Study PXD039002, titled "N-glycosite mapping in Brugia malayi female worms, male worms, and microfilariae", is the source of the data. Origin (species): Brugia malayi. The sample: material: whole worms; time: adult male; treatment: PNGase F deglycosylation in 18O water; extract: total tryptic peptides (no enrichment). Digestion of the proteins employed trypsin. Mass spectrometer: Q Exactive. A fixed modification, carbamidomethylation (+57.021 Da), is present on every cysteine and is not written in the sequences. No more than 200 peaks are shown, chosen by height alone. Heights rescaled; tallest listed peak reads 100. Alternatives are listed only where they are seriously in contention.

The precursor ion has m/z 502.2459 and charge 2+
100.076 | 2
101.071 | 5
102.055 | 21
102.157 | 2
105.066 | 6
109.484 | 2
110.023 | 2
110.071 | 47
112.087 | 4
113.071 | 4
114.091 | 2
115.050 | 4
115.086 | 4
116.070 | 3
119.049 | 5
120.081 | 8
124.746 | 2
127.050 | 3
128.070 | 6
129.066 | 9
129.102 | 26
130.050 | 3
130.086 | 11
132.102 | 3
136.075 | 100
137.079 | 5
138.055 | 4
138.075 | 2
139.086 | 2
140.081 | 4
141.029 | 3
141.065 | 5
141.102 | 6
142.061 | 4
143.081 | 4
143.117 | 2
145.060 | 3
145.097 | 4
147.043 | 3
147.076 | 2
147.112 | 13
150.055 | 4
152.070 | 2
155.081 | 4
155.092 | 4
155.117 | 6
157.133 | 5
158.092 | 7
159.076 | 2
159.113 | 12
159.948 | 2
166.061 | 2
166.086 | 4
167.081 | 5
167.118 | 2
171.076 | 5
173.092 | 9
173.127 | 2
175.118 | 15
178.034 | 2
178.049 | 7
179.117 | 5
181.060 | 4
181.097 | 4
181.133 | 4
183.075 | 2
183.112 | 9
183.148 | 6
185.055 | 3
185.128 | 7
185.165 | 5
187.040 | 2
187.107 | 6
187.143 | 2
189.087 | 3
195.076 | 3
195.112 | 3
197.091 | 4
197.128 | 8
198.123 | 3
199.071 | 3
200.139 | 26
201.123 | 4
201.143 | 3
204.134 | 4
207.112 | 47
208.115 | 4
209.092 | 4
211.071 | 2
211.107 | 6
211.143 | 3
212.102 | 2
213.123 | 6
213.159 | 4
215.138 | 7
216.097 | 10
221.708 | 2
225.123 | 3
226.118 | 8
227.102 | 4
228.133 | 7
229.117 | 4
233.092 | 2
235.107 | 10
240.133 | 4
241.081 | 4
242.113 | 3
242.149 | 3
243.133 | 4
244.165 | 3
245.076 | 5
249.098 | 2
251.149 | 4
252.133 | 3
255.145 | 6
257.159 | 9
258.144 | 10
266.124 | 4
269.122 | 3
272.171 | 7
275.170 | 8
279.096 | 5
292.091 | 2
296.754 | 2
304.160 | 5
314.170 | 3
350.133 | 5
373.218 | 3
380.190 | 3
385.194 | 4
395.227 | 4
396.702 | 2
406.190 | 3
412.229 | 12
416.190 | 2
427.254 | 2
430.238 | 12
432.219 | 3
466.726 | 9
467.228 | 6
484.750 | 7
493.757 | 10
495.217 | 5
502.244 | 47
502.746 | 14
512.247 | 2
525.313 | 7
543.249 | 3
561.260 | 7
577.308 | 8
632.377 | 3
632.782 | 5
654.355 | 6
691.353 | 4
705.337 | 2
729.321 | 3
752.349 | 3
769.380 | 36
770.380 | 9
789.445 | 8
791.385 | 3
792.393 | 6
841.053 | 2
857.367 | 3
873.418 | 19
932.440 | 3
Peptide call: AYDELHQK
Match confidence: very high, 99%
Could also be: none found
Precursor mass error: +0.2 ppm
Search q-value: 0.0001
Protein match: Bm14711 (bma-unc-60, A0A0J9XNC8)
Protein positions: 25-32
Ions assigned:
immonium Q	101.071
immonium E	102.055
immonium H	110.071
y1-H2O	129.102
y1-NH3	130.086
immonium Y	136.075
immonium Y+i	137.079
y1	147.112
a2	207.112
a2+i	208.115
b2	235.107
y2-H2O	257.159
y2-NH3	258.144
y2	275.170
b3	350.133
int(ELH)	380.190
y6(2+)	385.194
y3	412.229
y7(2+)	466.726
y7(2+)+i	467.228
int(DELH)	495.217
precursor(2+)	502.244
precursor(2+)+i	502.746
y4	525.313
y5	654.355
b6	729.321
y6-NH3	752.349
y6	769.380
y6+i	770.380
y7	932.440